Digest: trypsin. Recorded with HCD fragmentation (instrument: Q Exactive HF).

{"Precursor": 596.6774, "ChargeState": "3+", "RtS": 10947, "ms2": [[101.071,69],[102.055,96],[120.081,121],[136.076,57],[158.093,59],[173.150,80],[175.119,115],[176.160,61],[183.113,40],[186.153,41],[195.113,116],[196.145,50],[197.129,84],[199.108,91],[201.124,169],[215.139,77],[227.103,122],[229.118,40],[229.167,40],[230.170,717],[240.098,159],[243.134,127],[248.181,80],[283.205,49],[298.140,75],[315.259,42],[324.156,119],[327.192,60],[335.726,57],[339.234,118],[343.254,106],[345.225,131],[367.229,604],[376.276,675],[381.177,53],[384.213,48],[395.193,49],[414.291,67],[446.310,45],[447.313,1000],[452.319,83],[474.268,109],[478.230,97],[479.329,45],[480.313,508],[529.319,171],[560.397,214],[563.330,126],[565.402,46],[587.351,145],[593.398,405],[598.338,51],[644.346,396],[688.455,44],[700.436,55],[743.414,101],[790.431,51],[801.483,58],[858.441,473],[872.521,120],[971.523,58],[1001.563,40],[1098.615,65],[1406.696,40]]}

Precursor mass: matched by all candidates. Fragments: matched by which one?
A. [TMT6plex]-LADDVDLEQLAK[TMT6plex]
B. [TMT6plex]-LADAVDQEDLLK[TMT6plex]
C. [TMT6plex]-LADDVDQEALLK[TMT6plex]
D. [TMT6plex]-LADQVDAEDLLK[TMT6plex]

A; [TMT6plex]-LADDVDLEQLAK[TMT6plex]. Matches among the b and y ions: 11 for A, 4 for B, 7 for C and 4 for D.

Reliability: very high
Assignments: 101.071 (Imm-Q), 102.055 (Imm-E), 230.170 (tag ion), 315.259 (a1+), 343.254 (b1+), 376.276 (y1+), 414.291 (b2+), 447.313 (y2+), 529.319 (b3+), 560.397 (y3+), 644.346 (b4+), 688.455 (y4+), 743.414 (b5+), 858.441 (b6+), 971.523 (b7+)
Apparently also in the isolation window: [TMT6plex]-HILPPEATLLELGR, charge 3, m/z 596.69; its peaks: 175.119 (y1+), 345.225 (y3+), 474.268 (y4+), 480.313 (b2+), 587.351 (y5+), 593.398 (b3+), 700.436 (y6+), 801.483 (y7+), 872.521 (y8+), 1001.563 (y9+), 1098.615 (y10+)